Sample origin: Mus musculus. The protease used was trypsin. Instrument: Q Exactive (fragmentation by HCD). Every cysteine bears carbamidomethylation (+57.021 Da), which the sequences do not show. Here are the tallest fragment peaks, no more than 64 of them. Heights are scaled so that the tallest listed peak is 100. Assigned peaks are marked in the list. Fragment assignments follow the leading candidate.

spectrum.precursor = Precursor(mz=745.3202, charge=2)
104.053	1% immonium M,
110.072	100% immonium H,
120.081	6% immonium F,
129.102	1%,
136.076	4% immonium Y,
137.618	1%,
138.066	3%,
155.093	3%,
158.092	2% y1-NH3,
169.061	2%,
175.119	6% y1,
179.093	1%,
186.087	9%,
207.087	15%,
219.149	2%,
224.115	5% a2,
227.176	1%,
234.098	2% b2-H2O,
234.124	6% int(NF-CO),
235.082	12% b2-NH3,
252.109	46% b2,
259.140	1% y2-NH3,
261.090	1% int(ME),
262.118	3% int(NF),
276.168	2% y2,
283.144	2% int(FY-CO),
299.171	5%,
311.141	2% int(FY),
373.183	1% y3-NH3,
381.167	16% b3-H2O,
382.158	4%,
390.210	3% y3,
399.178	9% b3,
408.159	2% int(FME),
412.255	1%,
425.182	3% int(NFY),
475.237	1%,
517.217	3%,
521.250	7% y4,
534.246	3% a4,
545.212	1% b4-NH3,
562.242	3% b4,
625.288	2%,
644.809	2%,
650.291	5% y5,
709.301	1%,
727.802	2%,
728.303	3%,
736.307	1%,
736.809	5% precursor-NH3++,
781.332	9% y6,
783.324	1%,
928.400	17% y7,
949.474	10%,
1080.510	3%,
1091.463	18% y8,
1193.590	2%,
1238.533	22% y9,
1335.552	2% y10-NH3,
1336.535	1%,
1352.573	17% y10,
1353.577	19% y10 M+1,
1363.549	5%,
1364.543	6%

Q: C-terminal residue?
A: Arginine, R.

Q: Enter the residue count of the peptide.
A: 11 amino acid residues.

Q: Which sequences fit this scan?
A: HNFYFMEMNTR
Posterior probability: 99%
Other contenders: none